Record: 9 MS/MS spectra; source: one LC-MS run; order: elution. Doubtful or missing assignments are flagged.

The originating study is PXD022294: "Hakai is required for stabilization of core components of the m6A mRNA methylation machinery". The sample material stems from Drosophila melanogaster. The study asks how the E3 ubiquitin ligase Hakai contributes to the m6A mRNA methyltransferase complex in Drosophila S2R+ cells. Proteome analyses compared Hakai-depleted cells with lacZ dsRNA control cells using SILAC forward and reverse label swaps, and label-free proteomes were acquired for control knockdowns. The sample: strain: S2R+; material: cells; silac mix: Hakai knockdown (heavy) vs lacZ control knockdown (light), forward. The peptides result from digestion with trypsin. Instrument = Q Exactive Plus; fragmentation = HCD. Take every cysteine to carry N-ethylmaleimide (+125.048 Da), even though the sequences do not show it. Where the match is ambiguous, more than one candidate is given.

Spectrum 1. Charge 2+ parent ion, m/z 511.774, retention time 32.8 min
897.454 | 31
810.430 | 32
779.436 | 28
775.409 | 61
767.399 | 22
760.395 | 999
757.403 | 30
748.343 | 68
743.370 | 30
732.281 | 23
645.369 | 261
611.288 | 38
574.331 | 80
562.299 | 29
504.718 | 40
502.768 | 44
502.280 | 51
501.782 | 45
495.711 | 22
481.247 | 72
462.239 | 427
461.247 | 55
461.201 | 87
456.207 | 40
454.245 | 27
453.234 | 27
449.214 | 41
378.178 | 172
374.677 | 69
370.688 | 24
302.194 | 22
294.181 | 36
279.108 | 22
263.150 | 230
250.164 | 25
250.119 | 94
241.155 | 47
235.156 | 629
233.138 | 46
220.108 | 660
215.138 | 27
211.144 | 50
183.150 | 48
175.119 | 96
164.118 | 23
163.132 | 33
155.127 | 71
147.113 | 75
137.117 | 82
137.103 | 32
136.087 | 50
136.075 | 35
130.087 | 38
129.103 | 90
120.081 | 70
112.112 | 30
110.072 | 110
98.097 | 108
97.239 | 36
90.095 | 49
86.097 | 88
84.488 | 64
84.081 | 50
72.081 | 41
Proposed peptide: (+26.02)-VHDALNATR - moderate, 70%
Assigned peaks: imm V (72.081), imm L/I (86.097), a1 (98.097), imm H (110.072), y1 (175.119), a2 (235.156), b2 (263.150), b3 (378.178), b4 (449.214), y4 (461.247), parent-18^2 (502.768), b5 (562.299), y5 (574.331), y6 (645.369), y7-17 (743.370), y7 (760.395), y8 (897.454)

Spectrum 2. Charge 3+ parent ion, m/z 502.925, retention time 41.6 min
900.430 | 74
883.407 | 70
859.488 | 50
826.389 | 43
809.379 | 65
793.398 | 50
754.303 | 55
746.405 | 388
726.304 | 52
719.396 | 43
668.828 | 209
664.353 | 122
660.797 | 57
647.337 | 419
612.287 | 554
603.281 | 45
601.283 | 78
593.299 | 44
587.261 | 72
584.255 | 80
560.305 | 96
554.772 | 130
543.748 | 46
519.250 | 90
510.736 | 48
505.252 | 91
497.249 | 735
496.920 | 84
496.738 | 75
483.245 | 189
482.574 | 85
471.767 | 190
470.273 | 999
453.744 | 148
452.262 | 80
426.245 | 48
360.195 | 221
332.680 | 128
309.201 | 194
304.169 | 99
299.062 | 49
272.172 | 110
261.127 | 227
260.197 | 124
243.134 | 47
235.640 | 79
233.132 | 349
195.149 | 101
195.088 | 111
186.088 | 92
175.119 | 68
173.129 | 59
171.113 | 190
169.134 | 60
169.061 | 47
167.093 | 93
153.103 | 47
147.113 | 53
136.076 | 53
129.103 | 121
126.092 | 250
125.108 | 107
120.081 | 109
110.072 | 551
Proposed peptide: (+42.01)-KIDSDLEGHPTPR - strong, 90%
Monoisotopic mass: 1505.7474 Da
Bonds covered: 10 of 12
Protein: transketolase (Tkt, Q9VHN7)
Assigned peaks: imm H (110.072), internal-GH-28 (167.093), b1 (171.113), y1 (175.119), internal-GH (195.088), y4^2 (235.640), internal-LE (243.134), y2 (272.172), y5^2 (304.169), y6^2 (332.680), y4-18 (452.262), y8^2 (453.744), y4 (470.273), parent-18^3 (496.920), parent-17^3 (497.249), b9-17^2 (510.736), b9^2 (519.250), y10^2 (554.772), b5-17 (584.255), b5 (601.283), y11-18^2 (603.281), y11^2 (612.287), y6 (664.353), y12^2 (668.828), y7 (793.398), b7-17 (826.389), b8-17 (883.407), b8 (900.430)

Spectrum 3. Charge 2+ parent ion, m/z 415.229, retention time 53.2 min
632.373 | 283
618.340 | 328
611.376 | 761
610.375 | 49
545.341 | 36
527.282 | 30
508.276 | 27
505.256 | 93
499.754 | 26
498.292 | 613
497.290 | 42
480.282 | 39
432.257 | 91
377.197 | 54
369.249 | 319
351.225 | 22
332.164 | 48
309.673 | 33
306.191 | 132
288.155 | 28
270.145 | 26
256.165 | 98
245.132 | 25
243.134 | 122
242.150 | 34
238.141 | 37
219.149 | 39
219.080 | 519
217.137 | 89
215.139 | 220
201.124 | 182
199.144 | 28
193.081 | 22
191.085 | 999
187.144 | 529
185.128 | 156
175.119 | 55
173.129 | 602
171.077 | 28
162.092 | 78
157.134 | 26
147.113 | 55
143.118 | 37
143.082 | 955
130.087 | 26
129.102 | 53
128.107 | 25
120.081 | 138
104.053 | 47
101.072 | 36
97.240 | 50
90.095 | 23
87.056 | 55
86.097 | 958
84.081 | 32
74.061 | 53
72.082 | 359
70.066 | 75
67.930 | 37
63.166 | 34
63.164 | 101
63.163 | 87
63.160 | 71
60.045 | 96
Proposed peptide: SMIEIAR(+10.01) - very strong, 98%
Monoisotopic mass: 828.4403 Da
Bonds covered: 5 of 6
Protein: T-complex protein 1 subunit gamma (CCT3, P48605)
Assigned peaks: a1 (60.045), imm L/I (86.097), imm M (104.053), y1 (185.128), a2 (191.085), internal-IE-28 (215.139), internal-MI-28 (217.137), b2 (219.080), internal-IE (243.134), internal-MI (245.132), y2 (256.165), y5^2 (306.191), b3 (332.164), y3 (369.249), y4-18 (480.282), y4 (498.292), y5 (611.376)

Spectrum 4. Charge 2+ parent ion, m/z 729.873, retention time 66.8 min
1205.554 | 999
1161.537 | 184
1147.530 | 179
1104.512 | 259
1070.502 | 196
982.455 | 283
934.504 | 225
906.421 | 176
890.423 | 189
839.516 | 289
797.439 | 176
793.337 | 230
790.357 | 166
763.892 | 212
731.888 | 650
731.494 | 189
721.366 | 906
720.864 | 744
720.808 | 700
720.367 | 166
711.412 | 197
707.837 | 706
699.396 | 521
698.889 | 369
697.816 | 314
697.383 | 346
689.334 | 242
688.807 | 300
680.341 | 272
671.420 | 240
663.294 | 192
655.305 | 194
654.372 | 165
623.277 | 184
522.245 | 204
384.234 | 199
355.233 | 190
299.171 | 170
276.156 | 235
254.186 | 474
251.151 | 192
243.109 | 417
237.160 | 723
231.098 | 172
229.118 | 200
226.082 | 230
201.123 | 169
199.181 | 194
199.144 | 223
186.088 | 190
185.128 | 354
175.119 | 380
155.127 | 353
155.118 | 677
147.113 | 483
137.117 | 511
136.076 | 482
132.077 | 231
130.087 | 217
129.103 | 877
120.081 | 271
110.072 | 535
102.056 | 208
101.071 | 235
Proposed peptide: (+26.02)-VKTGDEADDLLEK - very weak, 35%
Assigned peaks: imm E (102.056), y1-18 (129.103), y1-17 (130.087), y1 (147.113), b2-17 (237.160), b2 (254.186), y2 (276.156), b3 (355.233), parent-18^2 (720.864), parent-18^2 iso1 (721.366), b10 (1070.502), y10 (1104.512), y11 (1205.554)

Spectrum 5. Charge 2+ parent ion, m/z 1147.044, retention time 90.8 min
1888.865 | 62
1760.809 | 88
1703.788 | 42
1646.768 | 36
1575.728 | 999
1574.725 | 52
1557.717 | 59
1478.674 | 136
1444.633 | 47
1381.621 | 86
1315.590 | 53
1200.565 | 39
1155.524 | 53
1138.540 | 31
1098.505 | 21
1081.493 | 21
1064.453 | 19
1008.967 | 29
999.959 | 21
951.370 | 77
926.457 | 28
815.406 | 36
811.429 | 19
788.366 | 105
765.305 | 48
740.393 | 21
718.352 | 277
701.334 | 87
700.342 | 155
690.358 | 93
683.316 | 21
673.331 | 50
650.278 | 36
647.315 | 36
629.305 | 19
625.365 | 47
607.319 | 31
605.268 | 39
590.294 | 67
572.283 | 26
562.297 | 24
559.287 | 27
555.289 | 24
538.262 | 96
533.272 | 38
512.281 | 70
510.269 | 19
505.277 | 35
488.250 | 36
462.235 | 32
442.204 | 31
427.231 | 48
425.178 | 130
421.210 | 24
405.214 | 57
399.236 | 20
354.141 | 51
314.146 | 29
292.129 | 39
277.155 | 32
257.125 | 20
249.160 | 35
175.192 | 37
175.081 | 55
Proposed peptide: LYQGAGGAPPPEGGDDADLK(+8.01)DEL - very strong, 99%
Monoisotopic mass: 2292.0637 Da
Bonds covered: 17 of 22
Protein: Endoplasmic reticulum chaperone BiP (Hsc70-3, P29844)
Assigned peaks: a2 (249.160), internal-QGA (257.125), b2 (277.155), internal-YQ (292.129), internal-QGAG (314.146), b3 (405.214), internal-PPPE (421.210), b4 (462.235), a5 (505.277), y4 (512.281), b5 (533.272), a6 (562.297), b6-18 (572.283), b6 (590.294), y5 (625.365), b7-18 (629.305), b7 (647.315), a8 (690.358), b8-18 (700.342), b8 (718.352), y6 (740.393), y15^2 (788.366), y7 (811.429), b9 (815.406), y8 (926.457), y21-18^2 (999.959), y21^2 (1008.967), b22^2 (1081.493), y10 (1098.505), y11 (1155.524), y13 (1381.621), y14 (1478.674), y15-18 (1557.717), y15 (1575.728), y16 (1646.768), y17 (1703.788), y18 (1760.809), y20 (1888.865)

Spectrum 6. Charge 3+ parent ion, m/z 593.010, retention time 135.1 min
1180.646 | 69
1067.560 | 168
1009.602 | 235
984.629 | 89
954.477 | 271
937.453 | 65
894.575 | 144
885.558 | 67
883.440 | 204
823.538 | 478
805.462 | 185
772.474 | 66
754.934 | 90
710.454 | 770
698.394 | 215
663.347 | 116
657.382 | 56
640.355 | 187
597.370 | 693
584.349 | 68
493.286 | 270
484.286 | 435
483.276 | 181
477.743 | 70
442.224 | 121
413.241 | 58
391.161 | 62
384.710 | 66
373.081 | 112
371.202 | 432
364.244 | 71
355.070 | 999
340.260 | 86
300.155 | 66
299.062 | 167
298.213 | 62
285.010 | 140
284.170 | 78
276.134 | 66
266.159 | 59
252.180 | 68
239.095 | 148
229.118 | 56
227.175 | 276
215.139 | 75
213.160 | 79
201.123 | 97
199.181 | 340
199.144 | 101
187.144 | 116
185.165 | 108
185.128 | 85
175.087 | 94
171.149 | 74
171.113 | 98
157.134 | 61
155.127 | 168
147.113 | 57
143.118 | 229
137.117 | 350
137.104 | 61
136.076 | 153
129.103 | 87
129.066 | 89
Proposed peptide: GAK(+8.01)VEFQDALLLLSEK(+8.01) - very strong, 99%
Monoisotopic mass: 1776.0004 Da
Bonds covered: 13 of 15
Protein: Heat shock protein 60A (Hsp60A, O02649)
Assigned peaks: b2 (129.066), y1-18 (137.117), y1 (155.127), internal-AL-28 (157.134), internal-AL (185.128), internal-LL-28 (199.181), internal-LS (201.123), internal-LL (227.175), internal-VE (229.118), y2-18 (266.159), internal-FQ (276.134), y2 (284.170), internal-ALL (298.213), internal-DAL (300.155), internal-LLL (340.260), b4 (364.244), y3 (371.202), b7^2 (384.710), internal-FQD (391.161), internal-DALL (413.241), b8^2 (442.224), b9^2 (477.743), y4 (484.286), b5 (493.286), y5 (597.370), b6 (640.355), y6 (710.454), y7 (823.538), b8 (883.440), y8 (894.575), b9-17 (937.453), b9 (954.477), y9 (1009.602), b10 (1067.560), b11 (1180.646)

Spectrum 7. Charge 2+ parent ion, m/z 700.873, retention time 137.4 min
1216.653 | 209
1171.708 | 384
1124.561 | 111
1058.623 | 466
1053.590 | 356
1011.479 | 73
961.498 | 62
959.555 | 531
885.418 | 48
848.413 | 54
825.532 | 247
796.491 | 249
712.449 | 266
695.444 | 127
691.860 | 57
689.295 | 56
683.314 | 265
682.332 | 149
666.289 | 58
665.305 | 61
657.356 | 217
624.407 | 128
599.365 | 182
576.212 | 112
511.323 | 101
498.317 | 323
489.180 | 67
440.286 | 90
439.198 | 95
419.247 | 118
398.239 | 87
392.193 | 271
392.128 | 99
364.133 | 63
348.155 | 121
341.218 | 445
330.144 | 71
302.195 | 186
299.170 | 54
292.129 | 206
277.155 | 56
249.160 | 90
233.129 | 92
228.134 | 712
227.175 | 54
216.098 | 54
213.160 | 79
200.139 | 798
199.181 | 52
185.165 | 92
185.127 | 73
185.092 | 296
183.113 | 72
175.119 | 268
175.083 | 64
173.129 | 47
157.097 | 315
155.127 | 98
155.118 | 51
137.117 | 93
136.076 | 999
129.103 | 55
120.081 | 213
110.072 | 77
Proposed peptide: SPYCILTPVFK(+8.01) - very strong, 99%
Monoisotopic mass: 1399.7301 Da
Bonds covered: 9 of 10
Protein: Nuclear pore complex protein Nup50 (Nup50, Q7K0D8)
Assigned peaks: imm F (120.081), imm Y (136.076), y1-18 (137.117), y1 (155.127), a2 (157.097), b2 (185.092), y2 (302.195), b3-18 (330.144), b3 (348.155), internal-PYC (489.180), y4 (498.317), b4 (576.212), y5 (599.365), y10^2 (657.356), b5 (689.295), parent-18^2 (691.860), y6 (712.449), y7 (825.532), b7-18 (885.418), y8 (1053.590), y9 (1216.653)

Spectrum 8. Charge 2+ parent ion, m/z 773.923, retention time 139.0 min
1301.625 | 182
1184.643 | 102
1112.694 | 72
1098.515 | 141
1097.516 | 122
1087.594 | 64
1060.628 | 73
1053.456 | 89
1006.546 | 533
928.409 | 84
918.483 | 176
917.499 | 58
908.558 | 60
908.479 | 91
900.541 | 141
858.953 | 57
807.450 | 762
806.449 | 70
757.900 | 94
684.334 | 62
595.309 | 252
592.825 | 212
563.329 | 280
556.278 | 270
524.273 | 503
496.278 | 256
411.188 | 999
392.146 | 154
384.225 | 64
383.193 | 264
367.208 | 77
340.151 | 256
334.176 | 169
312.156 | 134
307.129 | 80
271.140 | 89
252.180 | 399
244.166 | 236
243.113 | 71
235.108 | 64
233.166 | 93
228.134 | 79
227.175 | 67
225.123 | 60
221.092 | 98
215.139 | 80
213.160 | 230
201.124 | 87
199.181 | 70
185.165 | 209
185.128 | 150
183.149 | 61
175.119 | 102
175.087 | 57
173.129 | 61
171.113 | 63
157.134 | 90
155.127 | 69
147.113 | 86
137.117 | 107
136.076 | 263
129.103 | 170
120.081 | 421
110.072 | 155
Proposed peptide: QLDAIAQPFPVDPK(+8.01) - strong, 90%
Monoisotopic mass: 1545.8282 Da
Bonds covered: 6 of 13
Assigned peaks: imm F (120.081), y1-18 (137.117), y1 (155.127), internal-AI-28 (157.134), internal-AI (185.128), b2-17 (225.123), y2 (252.180), internal-PVD (312.156), b3-17 (340.151), y3 (367.208), internal-AIAQ (384.225), b4-17 (411.188), b5-17 (524.273), internal-PFPVD (556.278), y5 (563.329), b6-17 (595.309), y7 (807.450), y8-18 (917.499), y8-17 (918.483), y9 (1006.546)

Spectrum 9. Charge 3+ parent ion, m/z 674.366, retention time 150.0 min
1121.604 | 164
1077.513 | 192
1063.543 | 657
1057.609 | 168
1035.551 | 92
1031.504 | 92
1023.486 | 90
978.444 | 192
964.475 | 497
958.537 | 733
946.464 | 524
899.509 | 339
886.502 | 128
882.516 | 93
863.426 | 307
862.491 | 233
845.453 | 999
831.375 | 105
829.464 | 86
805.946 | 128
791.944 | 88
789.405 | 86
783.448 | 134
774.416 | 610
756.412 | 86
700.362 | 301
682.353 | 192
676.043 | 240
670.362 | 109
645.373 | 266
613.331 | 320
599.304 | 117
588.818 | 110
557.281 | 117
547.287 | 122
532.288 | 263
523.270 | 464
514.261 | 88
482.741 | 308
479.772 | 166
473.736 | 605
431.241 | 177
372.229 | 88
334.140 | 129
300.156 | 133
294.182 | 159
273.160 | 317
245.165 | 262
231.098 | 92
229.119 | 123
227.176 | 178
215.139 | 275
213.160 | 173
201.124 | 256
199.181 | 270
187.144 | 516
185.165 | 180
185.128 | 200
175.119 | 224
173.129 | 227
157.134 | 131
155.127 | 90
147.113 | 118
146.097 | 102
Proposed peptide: (+42.01)-RTDVVSYTVLAELTHFK - very weak, 35%
Assigned peaks: y1 (147.113), internal-LA-28 (157.134), internal-TV-28 (173.129), internal-LA (185.128), internal-VL-28 (185.165), internal-LT-28 (187.144), internal-TV (201.124), internal-VL (213.160), internal-LT (215.139), y2 (294.182), y3 (431.241), b8-18^2 (473.736), y8^2 (479.772), b8^2 (482.741), b4 (514.261), b9-18^2 (523.270), y4 (532.288), b10^2 (588.818), b5 (613.331), y5 (645.373), b6-18 (682.353), b6 (700.362), y6-18 (756.412), y6 (774.416), y7 (845.453), b7 (863.426), b8-18 (946.464), y8 (958.537), b8 (964.475), a9 (1035.551), y9 (1057.609), b9 (1063.543)